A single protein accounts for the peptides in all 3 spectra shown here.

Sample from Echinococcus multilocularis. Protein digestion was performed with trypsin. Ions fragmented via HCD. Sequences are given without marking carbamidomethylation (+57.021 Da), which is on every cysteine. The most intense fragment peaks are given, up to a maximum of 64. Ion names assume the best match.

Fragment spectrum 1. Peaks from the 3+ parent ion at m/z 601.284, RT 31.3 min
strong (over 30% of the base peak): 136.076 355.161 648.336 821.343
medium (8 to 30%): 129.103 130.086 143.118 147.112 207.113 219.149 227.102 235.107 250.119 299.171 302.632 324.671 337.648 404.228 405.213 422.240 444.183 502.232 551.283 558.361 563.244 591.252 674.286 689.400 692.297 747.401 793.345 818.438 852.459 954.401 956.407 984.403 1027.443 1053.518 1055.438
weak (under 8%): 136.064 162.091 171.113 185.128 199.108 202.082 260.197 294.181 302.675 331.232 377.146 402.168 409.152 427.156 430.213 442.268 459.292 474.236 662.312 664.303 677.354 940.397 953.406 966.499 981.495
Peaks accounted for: y1 at 147.112; y2 at 294.181; y3 at 422.240; y4 at 551.283; y5 at 648.336; y5++ at 324.671; y6 at 747.401; y7 at 818.438; y8 at 981.495; b4 at 444.183; b5 at 591.252; b6 at 692.297; b7 at 821.343; b8 at 984.403; b9 at 1055.438; y1-H2O at 129.103; y1-NH3 at 130.086; y3-H2O at 404.228; y3-NH3 at 405.213; b4-NH3 at 427.156; b6-H2O at 674.286; b6-H2O++ at 337.648; b7-H2O++ at 402.168; a6 at 664.303; a7 at 793.345; a8 at 956.407; a9 at 1027.443; internal AV-CO at 143.118; internal AV at 171.113; internal PE-CO at 199.108; internal YA-CO at 207.113; internal PE at 227.102; internal YA at 235.107; internal PEQ at 355.161; internal PEQF at 502.232; imm Y at 136.076
Peptide call: RDGDFTEYAVPEQFK (high, 99%)

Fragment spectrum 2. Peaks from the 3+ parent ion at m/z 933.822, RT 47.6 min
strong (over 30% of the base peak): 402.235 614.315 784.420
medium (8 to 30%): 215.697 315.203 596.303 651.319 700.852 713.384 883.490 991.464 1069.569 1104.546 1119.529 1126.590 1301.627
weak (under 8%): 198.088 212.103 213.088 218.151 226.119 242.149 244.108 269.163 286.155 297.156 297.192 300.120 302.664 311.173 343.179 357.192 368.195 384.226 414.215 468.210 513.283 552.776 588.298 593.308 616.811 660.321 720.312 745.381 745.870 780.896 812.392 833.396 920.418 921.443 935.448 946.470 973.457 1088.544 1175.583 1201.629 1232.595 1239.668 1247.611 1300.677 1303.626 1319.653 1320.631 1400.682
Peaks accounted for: y2 at 218.151; y3 at 315.203; y4 at 402.235; y6 at 614.315; y7 at 713.384; y7++ at 357.192; y8 at 784.420; y9 at 883.490; y10 at 1069.569; y11 at 1126.590; y12 at 1239.668; b6 at 720.312; b7 at 833.396; b8 at 920.418; b9 at 991.464; b10 at 1104.546; b10++ at 552.776; b11 at 1175.583; b11++ at 588.298; b12 at 1232.595; b12++ at 616.811; b13 at 1319.653; b13++ at 660.321; b15++ at 745.381; b16++ at 780.896; y3-H2O at 297.192; y4-H2O at 384.226; y6-H2O at 596.303; b9-H2O at 973.457; b13-H2O at 1301.627; b13-H2O++ at 651.319; b14-H2O at 1400.682; b14-H2O++ at 700.852; internal PD at 213.088; internal IAG at 242.149; internal GW at 244.108; internal WV at 286.155; internal PDS at 300.120; internal GWV at 343.179; internal GWVA at 414.215; internal PDSPA at 468.210
Peptide call: SAYFNHLSAIAGSVAALGWVAVPDSPAK (high, 99%)

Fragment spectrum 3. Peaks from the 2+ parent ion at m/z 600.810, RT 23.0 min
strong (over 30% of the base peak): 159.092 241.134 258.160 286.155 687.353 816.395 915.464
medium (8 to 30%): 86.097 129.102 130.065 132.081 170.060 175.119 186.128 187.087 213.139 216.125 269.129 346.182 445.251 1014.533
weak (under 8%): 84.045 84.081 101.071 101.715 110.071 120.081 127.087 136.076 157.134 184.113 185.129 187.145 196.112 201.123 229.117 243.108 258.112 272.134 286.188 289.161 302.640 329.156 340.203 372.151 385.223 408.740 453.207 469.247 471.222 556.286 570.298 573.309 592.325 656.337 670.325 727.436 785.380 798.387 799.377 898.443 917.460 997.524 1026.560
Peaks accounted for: y1 at 175.119; y2 at 289.161; y3 at 346.182; y4 at 445.251; y5 at 573.309; y6 at 687.353; y7 at 816.395; y8 at 915.464; y9 at 1014.533; b2 at 286.155; b3 at 385.223; y2-NH3 at 272.134; y3-NH3 at 329.156; y5-NH3 at 556.286; y6-NH3 at 670.325; y7-H2O at 798.387; y8-NH3 at 898.443; a2 at 258.160; internal VE-CO at 201.123; internal VE at 229.117; internal NQ at 243.108; internal ENQ at 372.151; internal VENQ at 471.222; imm E-H2O at 84.045; imm Q at 101.071; imm W at 159.092
Peptide call: WVVENQVGNR (high, 99%)

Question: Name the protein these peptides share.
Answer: Adenylyl cyclase-associated protein (EmuJ_000897100, A0A068YG57).

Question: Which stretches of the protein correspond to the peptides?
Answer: SAYFNHLSAIAGSVAALGWVAVPDSPAK (127-154), WVVENQVGNR (309-318), RDGDFTEYAVPEQFK (424-438).

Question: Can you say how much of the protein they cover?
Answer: 53 of 470 residues covered (11%).